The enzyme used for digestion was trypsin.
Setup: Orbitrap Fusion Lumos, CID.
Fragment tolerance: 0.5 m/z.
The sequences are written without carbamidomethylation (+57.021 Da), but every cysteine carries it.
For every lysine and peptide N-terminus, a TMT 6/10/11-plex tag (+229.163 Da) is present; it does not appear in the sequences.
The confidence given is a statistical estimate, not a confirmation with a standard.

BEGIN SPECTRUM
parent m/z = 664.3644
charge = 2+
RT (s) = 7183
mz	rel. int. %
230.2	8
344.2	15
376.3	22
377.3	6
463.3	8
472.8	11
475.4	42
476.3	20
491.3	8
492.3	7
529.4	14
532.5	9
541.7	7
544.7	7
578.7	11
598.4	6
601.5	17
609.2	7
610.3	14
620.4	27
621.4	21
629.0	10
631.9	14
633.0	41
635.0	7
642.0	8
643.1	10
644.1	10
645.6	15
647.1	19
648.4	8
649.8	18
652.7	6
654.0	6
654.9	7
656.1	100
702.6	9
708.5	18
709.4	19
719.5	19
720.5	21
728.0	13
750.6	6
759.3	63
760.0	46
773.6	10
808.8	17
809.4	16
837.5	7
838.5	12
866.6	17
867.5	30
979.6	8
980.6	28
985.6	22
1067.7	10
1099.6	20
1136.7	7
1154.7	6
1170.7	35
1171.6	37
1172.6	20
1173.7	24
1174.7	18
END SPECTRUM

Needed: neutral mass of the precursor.
M = (m/z − 1.00728) × 2 = 1326.714 Da.

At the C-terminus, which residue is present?
That is arginine (R).

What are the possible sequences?
* NFEVFLSSR [near certain]

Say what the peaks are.
344.2 (b1), 463.3 (a2), 491.3 (b2), 620.4 (b3), 702.6 (b4-NH3), 708.5 (y6), 719.5 (b4), 837.5 (y7), 866.6 (b5), 979.6 (b6), 1136.7 (b8-NH3)

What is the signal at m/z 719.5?
m/z 719.5 = b4; the first 4 residues (NFEV), charge 1+.

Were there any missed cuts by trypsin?
Zero.

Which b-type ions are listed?
b1, b2, b3, b4, b5 and b6.

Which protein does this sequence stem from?
Kinase D-interacting substrate of 220 kDa (KIDINS220, Q9ULH0), residues 1027 to 1035.